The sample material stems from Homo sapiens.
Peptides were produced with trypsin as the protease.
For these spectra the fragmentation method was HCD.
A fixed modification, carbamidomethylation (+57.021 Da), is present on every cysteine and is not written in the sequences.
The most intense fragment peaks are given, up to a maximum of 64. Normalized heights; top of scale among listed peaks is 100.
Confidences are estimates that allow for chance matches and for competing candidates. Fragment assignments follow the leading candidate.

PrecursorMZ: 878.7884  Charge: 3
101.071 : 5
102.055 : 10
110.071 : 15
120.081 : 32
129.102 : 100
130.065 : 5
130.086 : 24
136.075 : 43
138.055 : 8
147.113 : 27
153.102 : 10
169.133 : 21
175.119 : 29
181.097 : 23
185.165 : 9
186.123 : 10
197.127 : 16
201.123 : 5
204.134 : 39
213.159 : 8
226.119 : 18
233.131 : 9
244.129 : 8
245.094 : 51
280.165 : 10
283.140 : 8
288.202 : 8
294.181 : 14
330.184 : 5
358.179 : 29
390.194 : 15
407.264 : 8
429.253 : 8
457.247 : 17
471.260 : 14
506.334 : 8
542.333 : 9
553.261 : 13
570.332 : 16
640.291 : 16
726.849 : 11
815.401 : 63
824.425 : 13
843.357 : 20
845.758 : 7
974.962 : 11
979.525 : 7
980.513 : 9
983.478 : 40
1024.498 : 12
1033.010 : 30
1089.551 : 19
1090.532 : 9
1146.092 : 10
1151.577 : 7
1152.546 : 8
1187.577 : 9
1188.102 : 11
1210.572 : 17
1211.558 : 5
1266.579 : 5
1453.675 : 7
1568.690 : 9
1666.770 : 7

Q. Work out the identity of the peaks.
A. 102.055 = imm(E), 129.102 = y1-H2O, 130.086 = y1-NH3, 136.075 = imm(Y), 147.113 = y1, 169.133 = a2, 186.123 = y2-H2O, 197.127 = b2, 204.134 = y2, 280.165 = b3-CH4SO, 358.179 = internal PM[+15.9949]I, 390.194 = y4, 429.253 = a4, 457.247 = b4, 471.260 = internal PM[+15.9949]IL, 506.334 = b5-CH4SO, 542.333 = a5, 553.261 = y5, 570.332 = b5, 640.291 = y6, 726.849 = y13²⁺, 845.758 = y23³⁺, 974.962 = y18-NH3²⁺, 983.478 = y18²⁺, 1024.498 = y9, 1033.010 = y19²⁺, 1089.551 = y20²⁺, 1146.092 = y21²⁺, 1151.577 = b21²⁺, 1210.572 = y11, 1666.770 = y15

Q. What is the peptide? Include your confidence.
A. VPM[+15.9949]ILVGNKVDLEGEREVSYGEGK, high